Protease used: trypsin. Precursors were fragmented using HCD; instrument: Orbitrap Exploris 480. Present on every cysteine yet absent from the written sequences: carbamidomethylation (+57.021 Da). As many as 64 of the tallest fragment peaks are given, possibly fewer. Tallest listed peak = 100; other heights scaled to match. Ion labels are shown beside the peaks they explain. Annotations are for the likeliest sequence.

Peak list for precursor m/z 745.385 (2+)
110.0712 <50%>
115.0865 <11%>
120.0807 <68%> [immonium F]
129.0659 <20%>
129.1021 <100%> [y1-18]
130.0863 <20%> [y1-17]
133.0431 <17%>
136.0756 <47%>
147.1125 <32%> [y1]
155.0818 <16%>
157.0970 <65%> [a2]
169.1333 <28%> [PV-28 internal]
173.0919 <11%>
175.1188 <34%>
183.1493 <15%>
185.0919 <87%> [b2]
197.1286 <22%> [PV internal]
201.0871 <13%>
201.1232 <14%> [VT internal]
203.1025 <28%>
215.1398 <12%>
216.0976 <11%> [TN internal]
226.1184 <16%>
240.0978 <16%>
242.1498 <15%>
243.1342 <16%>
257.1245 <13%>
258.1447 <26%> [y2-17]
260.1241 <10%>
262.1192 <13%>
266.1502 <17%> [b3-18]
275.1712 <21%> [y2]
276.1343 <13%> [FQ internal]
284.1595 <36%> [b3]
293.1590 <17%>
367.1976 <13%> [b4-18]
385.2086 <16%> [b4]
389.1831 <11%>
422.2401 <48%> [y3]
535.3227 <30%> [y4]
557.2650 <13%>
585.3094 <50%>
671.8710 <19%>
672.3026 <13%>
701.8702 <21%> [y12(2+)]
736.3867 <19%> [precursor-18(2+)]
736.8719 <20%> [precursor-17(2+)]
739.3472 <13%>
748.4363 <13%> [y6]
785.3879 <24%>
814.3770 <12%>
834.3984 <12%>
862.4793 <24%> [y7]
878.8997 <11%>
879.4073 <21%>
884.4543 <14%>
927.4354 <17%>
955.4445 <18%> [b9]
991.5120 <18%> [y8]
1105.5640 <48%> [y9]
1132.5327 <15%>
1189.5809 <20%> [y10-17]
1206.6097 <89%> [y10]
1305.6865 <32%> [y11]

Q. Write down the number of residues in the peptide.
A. 13 residues.

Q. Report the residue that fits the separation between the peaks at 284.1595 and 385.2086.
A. A gap of 101.0491 fits threonine (T), residue mass 101.0477.

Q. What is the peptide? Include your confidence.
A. SPVTNENNVLFQK
Estimated confidence: confident

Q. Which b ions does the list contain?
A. b2, b3, b4 and b9.